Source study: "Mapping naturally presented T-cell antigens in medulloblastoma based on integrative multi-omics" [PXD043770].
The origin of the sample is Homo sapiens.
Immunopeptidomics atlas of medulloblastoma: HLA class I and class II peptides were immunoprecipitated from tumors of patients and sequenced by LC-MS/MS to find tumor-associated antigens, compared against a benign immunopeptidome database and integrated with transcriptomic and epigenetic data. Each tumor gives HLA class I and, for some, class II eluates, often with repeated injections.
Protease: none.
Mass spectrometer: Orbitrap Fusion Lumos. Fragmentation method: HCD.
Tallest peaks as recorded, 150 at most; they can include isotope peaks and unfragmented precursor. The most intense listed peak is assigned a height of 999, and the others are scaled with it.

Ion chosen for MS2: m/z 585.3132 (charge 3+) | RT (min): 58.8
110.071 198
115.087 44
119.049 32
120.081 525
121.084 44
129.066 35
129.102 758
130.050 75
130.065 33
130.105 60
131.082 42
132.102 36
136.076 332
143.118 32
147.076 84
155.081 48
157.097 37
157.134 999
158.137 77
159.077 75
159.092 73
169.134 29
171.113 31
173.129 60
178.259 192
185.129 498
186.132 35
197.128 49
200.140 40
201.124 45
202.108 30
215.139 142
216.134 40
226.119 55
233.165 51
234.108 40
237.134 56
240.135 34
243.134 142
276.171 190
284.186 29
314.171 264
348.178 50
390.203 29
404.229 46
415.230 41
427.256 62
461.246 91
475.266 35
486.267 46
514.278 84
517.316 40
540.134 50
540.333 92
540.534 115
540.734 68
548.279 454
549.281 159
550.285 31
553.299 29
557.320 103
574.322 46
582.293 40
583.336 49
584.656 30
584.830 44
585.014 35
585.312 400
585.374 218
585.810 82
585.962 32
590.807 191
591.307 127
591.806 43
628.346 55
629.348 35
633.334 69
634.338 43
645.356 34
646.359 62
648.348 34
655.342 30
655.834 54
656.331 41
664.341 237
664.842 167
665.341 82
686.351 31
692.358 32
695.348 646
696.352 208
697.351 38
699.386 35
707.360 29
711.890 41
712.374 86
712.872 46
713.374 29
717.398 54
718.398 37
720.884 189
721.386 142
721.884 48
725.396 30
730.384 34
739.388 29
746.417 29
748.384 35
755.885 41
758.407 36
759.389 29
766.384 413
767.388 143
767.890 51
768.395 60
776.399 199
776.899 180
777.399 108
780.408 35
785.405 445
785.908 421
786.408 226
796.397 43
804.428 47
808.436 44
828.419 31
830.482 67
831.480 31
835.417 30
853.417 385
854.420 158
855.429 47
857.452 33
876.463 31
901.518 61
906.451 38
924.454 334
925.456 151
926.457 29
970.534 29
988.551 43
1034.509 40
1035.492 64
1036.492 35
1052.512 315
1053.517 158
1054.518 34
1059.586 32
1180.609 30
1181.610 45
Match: ALEIFKQASAFSRASQ
ID confidence: 0.99
Could also be: none in contention
Monoisotopic mass: 1752.9159 Da
Mass error: +1.1 ppm
Share of listed intensity explained: 72%
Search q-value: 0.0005
Protein: Transforming growth factor-beta-induced protein ig-h3 (TGFBI, Q15582)
Protein positions: 650-665
Organism: Homo sapiens
Neutral mass: 1752.918 Da
Order not shown by the fragments: A1-L2
Peak labels:
y(1) 147.08
y(2) 234.11
y(4) 461.25
y(5) 548.28
y(6) 695.35
y(6)^2 348.18
y(7) 766.38
y(8) 853.42
y(9) 924.45
y(10) 1052.51
y(11) 1180.61
y(11)^2 590.81
y(12)^2 664.34
y(13)^2 720.88
y(14)^2 785.41
b(2) 185.13
b(3) 314.17
b(4) 427.26
b(5) 574.32
b(7) 830.48
b(8) 901.52
b(9) 988.55
b(10) 1059.59
b(13)^2 725.40
b(15)^2 804.43
y(1)-18 129.07
y(1)-17 130.05
y(9)-18 906.45
y(10)-18 1034.51
y(10)-17 1035.49
y(11)-17^2 582.29
y(12)-18^2 655.34
y(12)-17^2 655.83
y(13)-17^2 712.37
y(14)-18^2 776.40
b(9)-18 970.53
b(9)-17^2 486.27
a(2) 157.13
precursor^3 585.31
internal AS-28 131.08
internal AS 159.08
internal LE-28 215.14
internal LE 243.13
internal FK 276.17
internal EIF 390.20
internal FKQ 404.23
internal KQAS 415.23
internal FKQA 475.27
internal IFKQ 517.32
Imm-F 120.08
Imm-F 13C 121.08
a(2) 13C 158.14
b(2) 13C 186.13
y(5) 13C 549.28
y(5) 13C2 550.29
y(11)^2 13C 591.31
y(11)^2 13C2 591.81
y(12)-17^2 13C 656.33
y(12)^2 13C 664.84
y(12)^2 13C2 665.34
y(6) 13C 696.35
y(6) 13C2 697.35
y(13)-17^2 13C 712.87
y(13)-17^2 13C2 713.37
y(13)^2 13C 721.39
y(13)^2 13C2 721.88
y(7) 13C 767.39
y(7) 13C2 768.40
y(14)-18^2 13C 776.90
y(14)-18^2 13C2 777.40
y(14)^2 13C 785.91
y(14)^2 13C2 786.41
b(7) 13C 831.48
y(8) 13C 854.42
y(8) 13C2 855.43
y(9) 13C 925.46
y(9) 13C2 926.46
y(10)-17 13C 1036.49
y(10) 13C 1053.52
y(10) 13C2 1054.52